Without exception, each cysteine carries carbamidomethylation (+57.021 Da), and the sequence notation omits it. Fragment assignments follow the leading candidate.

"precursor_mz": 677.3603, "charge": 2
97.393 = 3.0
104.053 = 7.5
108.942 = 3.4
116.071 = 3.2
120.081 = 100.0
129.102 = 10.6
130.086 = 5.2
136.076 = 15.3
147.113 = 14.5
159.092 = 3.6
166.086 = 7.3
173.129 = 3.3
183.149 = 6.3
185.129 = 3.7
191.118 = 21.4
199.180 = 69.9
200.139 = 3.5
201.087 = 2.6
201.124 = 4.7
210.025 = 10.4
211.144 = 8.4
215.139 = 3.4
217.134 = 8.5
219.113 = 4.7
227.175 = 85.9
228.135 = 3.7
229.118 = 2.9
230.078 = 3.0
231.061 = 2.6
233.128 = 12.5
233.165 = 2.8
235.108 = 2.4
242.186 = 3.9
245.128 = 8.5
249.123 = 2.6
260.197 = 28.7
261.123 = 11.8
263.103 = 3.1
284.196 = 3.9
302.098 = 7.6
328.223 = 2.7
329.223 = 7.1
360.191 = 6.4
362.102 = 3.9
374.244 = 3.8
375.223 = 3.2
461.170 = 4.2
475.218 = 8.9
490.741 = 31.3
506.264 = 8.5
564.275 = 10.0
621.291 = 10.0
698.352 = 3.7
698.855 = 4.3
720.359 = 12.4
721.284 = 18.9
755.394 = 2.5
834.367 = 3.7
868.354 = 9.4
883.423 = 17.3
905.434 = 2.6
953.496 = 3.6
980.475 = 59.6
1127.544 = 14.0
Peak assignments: imm M (104.053), imm F (120.081), y1-H2O+ (129.102), y1-NH3+ (130.086), imm Y (136.076), y1+ (147.113), a2+ (199.180), internal DI-CO (201.124), internal FP-CO (217.134), b2+ (227.175), internal DI (229.118), internal PY-CO (233.128), y2-H2O+ (242.186), internal FP (245.128), y2+ (260.197), internal PY (261.123), internal PYV (360.191), internal DMD (362.102), b3+ (374.244), y3+ (375.223), internal VDMD (461.170), internal PYVD (475.218), y8++ (490.741), y4+ (506.264), y9++ (564.275), y5+ (621.291), y6+ (720.359), internal PYVDMD (721.284), y7+ (883.423), y8+ (980.475), y9+ (1127.544)
Proposed peptides:
1. LLFPYVDMDIK (confident, 99%)
Calculated monoisotopic mass: 1352.7050 Da
Precursor mass error: +0.8 ppm
Matched intensity: 79%
Bonds covered: 9 of 10
Species: Porites lobata
Observed mass: 1352.706 Da

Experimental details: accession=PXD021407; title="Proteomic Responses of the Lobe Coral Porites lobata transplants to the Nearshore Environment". Sample origin: Porites lobata. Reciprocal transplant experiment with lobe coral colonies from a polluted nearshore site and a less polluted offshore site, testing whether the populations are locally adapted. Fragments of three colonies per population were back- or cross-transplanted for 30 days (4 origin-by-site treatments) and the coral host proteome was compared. Sample details: material: coral fragment; extract: host S9 post-mitochondrial protein fraction, tryptic digest. Protein cleavage by trypsin. The instrument was Q Exactive, and the fragmentation method was HCD.